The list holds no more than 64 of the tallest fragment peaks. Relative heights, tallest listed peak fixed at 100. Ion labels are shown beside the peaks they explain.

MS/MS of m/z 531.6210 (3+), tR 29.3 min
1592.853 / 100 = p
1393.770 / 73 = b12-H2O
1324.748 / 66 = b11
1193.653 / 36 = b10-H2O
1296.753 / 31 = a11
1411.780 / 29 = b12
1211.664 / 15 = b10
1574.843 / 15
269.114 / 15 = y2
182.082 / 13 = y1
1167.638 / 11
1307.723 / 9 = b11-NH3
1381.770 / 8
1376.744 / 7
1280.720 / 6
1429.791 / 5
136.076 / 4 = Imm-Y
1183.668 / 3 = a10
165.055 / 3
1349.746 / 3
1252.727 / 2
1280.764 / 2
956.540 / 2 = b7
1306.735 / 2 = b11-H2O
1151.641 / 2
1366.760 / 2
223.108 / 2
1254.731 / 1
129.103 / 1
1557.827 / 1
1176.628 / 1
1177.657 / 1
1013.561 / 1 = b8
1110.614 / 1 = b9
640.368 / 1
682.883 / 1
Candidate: KRRRTEEGPTLSY - near certain, 99%
Chemical formula: C67H113N23O22
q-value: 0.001
From protein: Matrin-3 (MATR3, P43243)
Residues: 146-158
Species: Homo sapiens

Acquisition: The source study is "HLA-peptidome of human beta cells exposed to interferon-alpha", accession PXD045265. The sample comes from Homo sapiens. Sample details: strain: ECN90 beta-cell line; material: pancreatic beta cells; treatment: interferon-alpha; fraction: odd HPLC fractions pool. The peptides were not produced by a protease digestion step. Source instrument: Q Exactive HF.